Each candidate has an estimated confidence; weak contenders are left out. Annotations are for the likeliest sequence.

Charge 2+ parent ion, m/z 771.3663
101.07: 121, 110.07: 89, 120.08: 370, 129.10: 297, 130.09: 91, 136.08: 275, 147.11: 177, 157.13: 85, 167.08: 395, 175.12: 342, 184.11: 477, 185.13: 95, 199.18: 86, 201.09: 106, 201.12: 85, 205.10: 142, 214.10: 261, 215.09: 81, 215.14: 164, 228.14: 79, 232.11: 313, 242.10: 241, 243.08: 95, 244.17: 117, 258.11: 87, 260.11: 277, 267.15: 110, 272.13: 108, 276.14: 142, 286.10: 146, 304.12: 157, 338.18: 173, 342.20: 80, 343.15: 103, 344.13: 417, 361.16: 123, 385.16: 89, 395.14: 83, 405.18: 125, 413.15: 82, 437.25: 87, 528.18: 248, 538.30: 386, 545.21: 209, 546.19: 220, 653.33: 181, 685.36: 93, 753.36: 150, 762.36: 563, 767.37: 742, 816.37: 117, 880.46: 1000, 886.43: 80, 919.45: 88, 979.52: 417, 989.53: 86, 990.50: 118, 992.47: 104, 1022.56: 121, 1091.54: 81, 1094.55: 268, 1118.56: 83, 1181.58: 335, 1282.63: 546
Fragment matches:
  101.07 a1
  136.08 immonium Y
  175.12 y1
  201.12 int. TV
  228.14 int. IN
  232.11 a2
  242.10 b2-H2O
  243.08 b2-NH3
  260.11 b2
  286.10 int. TSD-H2O
  304.12 int. TSD
  338.18 y2
  343.15 b3-H2O
  344.13 b3-NH3
  361.16 b3
  437.25 y3
  538.30 y4
  545.21 b5-H2O
  546.19 b5-NH3
  653.33 y5
  762.36 p-H2O^2
  767.37 y6
  880.46 y7
  979.52 y8
  1094.55 y9
  1181.58 y10
  1282.63 y11
Interpretation: QMTSDVINDTVYR
Match probability: 99%
Lower-ranked matches: n/a
Mods: none
Formula: C64H104N18O24S
Theoretical neutral mass: 1540.7192 Da
Intensity explained: 60%
Bond coverage: 11 of 12
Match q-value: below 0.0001
Measured neutral mass: 1540.718 Da
Stretches of unproven order: Q1-M2

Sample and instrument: Proteomic stable isotope probing was used to identify active members of mouse cecal microbiota that assimilate carbon from glucose. Cecal microbiota were incubated anaerobically in deoxygenated M9 medium with 100% U-13C glucose, and proteins were analysed by metaproteomics to measure 13C incorporation. Proteins extracted from anaerobic cultures, FASP trypsin digestion (30 kDa filters), desalted; 1 µg peptides on XSelect CSH C18 nanoLC, 90 min gradient, Orbitrap Fusion DDA, HCD MS2 at 30,000 resolution, 5 m/z isolation window. The sample: organism: mouse cecal microbiota; treatment: 100% U-13C glucose labelling; medium: deoxygenated M9 medium with 0.3 g/L sodium thioglycolate; setting: anaerobic incubation. The sample was digested using trypsin. Setup: Orbitrap Fusion Lumos, HCD.